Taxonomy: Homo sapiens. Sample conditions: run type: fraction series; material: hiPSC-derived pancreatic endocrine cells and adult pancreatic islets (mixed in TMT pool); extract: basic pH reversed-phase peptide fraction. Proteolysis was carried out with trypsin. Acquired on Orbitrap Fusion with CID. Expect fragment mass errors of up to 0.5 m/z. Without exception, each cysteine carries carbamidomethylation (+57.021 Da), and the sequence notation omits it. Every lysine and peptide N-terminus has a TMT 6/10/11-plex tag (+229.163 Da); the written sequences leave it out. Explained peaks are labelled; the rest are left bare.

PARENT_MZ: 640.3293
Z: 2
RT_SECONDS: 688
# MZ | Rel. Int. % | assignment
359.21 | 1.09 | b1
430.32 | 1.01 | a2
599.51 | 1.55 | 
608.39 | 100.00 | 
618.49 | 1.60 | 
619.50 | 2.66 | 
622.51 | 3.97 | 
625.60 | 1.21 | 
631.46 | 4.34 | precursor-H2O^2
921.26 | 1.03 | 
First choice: EVM(+15.99)SPTGSAR (60%)